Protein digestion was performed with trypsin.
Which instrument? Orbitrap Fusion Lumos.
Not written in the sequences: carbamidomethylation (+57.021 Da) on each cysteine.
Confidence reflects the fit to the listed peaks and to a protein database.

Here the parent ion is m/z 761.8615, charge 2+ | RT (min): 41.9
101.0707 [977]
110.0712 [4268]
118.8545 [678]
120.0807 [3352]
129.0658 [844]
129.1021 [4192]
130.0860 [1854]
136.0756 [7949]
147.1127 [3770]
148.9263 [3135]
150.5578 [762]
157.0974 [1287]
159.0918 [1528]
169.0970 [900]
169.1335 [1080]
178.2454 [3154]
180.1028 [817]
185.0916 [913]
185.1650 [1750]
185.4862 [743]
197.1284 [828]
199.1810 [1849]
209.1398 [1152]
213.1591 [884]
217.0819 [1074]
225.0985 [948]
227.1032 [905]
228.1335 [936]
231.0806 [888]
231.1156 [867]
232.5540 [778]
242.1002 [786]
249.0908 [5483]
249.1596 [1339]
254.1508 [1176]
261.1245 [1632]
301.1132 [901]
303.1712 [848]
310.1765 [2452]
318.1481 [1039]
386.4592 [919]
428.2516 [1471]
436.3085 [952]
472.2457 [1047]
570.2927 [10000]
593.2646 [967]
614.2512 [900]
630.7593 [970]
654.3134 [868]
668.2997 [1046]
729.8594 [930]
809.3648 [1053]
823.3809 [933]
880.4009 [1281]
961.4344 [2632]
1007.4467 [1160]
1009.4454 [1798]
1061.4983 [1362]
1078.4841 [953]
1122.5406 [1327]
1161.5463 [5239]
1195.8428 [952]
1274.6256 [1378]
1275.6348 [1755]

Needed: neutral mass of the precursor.
1521.708 Da, found by subtracting 1.00728 from the m/z and multiplying the difference by 2.

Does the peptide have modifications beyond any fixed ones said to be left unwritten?
Yes. Modification entry: oxidation on M1.

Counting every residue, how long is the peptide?
Number of residues: 12.

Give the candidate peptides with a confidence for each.
M[Oxidation]TITVEFDPYYK (confidence 99%)

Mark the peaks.
imm(F) 120.0807; y1-H2O 129.1021; y1-NH3 130.0860; imm(Y) 136.0756; y1 147.1127; b2-CH4SO 185.0916; b2-H2O 231.0806; b2 249.0908; internal PY 261.1245; y2 310.1765; y4 570.2927; y5-NH3 668.2997; prec-CH4SO^2 729.8594; y7 961.4344; y9 1161.5463; y10 1274.6256; y10+i 1275.6348

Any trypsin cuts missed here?
No missed cleavages.

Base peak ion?
Assignment for m/z 570.2927: y4, i.e. the last 4 residues (PYYK), charge 1+.

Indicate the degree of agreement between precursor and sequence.
Theory gives m/z 761.8603; the error is then +1.5 ppm.